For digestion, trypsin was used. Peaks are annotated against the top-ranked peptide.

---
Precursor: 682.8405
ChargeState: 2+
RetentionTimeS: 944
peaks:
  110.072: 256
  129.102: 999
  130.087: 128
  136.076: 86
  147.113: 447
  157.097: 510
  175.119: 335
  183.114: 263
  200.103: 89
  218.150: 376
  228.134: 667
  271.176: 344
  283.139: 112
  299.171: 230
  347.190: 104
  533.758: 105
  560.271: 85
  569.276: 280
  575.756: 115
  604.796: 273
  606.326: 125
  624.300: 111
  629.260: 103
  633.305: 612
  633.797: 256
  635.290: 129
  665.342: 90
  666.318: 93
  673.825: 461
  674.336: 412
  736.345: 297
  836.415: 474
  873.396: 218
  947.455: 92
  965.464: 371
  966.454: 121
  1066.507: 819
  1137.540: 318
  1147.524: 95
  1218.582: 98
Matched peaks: a_2+ 129.102, y_1-NH3+ 130.087, y_1+ 147.113, b_2+ 157.097, internal GAA 200.103, y_2+ 218.150, b_3+ 228.134, a_4+ 271.176, b_4+ 299.171, y_3+ 347.190, y_9++ 533.758, y_10-H2O++ 560.271, y_10++ 569.276, y_11++ 604.796, y_5+ 606.326, y_12-H2O++ 624.300, y_12++ 633.305, y_7+ 836.415, y_8-H2O+ 947.455, y_8+ 965.464, y_9+ 1066.507, y_10+ 1137.540, b_11+ 1147.524
Proposed sequence: VGAATETEMKEAK [0.99]
Modifications: none; Precursor error: +0.8 ppm; Matched intensity: 69%; Backbone bonds with an ion: 10 of 12; Precursor neutral mass: 1363.666 Da